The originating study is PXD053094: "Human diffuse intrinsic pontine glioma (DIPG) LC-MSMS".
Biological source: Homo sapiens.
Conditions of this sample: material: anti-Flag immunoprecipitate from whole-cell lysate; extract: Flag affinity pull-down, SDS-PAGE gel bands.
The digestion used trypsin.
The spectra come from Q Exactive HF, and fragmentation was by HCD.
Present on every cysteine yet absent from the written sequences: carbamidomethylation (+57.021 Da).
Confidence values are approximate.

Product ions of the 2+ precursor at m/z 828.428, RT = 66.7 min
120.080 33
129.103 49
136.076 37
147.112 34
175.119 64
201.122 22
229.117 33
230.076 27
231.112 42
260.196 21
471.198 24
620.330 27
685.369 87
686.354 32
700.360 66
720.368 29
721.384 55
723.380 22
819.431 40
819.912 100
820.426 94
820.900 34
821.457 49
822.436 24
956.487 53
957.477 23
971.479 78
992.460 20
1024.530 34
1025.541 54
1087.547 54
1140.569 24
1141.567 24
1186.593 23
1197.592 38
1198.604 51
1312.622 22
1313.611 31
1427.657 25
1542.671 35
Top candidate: RIVESDVGDSFYIR
Est. probability: 60%
Explained peaks:
| m/z | ion |
|---|---|
| 819.912 | p-NH3^2+ |
| 685.369 | y5 |
| 971.479 | b9 |
| 700.360 | b6 |
| 175.119 | y1 |
| 956.487 | y8 |
| 136.076 | imm Y |
| 120.080 | imm F |